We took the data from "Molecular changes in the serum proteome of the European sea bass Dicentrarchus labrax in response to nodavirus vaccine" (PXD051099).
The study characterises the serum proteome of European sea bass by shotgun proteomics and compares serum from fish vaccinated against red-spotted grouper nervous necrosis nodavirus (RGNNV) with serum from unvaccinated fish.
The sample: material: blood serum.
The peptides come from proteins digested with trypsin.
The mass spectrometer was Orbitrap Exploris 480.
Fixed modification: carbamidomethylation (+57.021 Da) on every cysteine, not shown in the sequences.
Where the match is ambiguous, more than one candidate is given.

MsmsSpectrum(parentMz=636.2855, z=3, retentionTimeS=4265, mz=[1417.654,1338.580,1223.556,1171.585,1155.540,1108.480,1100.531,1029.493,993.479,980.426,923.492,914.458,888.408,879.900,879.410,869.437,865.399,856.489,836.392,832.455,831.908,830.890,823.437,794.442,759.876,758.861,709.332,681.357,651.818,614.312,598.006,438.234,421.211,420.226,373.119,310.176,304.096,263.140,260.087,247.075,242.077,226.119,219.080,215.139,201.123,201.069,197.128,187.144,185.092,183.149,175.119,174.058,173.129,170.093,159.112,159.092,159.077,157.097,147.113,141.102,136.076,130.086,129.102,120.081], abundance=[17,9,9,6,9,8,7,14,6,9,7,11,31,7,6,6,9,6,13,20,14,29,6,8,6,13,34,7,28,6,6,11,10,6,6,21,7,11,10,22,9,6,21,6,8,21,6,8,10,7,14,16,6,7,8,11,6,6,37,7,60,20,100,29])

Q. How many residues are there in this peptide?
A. 15 residues long.

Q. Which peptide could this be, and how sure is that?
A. MDGSVN(+0.98)FYRPWDQYK
Probability: 99%

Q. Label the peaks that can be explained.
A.
mz,ion
147.113,y1
310.176,y2
438.234,y3
836.392,y6
651.818,y9 2+
1417.654,y10
709.332,y10 2+
758.861,y11 2+
830.890,y13 2+
888.408,y14 2+
247.075,b2
304.096,b3
129.102,y1-H2O
130.086,y1-NH3
420.226,y3-H2O
421.211,y3-NH3
879.410,y14-H2O 2+
879.900,y14-NH3 2+
373.119,b4-H2O
219.080,a2
242.077,internal DGS-H2O
260.087,internal DGS
120.081,immonium F
136.076,immonium Y
159.092,immonium W

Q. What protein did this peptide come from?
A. Fibrinogen C-terminal domain-containing protein (LOC127374614, A0A8C4DSV2), residues 101 to 115 (not unique: other genes encoding it, 2).

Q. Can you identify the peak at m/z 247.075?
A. The peak at m/z 247.075 is the ion b2, which here means the first 2 residues (MD), charge 1+.

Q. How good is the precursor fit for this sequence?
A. The theoretical value, m/z 636.2858, yields a relative error of -0.5 ppm.